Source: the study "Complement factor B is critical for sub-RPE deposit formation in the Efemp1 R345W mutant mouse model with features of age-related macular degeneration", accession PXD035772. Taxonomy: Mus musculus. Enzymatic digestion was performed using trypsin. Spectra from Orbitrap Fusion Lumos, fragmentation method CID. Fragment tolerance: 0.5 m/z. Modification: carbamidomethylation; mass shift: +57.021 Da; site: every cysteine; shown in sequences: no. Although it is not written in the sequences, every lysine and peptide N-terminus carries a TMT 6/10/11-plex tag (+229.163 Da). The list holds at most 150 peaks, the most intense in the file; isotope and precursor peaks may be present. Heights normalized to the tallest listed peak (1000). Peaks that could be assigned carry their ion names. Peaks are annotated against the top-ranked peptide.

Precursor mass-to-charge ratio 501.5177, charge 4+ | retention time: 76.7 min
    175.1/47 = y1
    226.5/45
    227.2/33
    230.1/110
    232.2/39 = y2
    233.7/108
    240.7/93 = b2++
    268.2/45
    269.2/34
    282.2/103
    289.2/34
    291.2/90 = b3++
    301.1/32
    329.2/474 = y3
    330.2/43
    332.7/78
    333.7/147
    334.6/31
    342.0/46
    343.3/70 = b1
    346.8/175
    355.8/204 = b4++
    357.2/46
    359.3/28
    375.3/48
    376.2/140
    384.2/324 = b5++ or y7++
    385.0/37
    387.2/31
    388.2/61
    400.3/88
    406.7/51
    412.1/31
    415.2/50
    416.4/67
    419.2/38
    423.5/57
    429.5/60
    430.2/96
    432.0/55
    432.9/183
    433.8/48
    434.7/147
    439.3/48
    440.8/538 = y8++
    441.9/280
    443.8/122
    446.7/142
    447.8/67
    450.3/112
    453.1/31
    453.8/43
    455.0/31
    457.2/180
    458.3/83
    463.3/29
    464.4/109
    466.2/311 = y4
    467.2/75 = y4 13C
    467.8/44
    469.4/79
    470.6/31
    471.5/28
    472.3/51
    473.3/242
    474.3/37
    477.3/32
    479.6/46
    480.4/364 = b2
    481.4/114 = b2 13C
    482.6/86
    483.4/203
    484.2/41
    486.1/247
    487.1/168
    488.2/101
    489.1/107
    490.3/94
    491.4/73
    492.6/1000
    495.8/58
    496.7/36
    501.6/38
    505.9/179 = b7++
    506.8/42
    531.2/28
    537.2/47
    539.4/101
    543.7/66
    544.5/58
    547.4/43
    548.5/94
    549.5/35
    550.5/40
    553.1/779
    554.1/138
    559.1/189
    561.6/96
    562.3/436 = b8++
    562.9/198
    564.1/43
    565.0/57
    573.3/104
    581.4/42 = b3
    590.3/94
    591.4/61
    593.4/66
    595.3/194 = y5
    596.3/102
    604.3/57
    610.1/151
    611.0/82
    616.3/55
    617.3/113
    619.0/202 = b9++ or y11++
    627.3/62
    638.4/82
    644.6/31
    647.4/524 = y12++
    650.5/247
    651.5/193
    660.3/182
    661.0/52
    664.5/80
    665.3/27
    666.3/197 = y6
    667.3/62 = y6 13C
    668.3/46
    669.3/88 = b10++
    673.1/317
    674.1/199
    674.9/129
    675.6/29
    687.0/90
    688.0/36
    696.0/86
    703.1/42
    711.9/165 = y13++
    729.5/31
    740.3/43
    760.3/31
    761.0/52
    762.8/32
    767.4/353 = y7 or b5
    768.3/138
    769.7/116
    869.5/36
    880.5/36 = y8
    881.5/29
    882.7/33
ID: LHTEGDQLLTAEHPGR - very strong, 99%
Elemental formula: C83[13C]4H140N25[15N]O28 | Precursor error: -0.9 ppm | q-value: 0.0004 | Source protein: Periplakin (Ppl, Q9R269) | Species: Mus musculus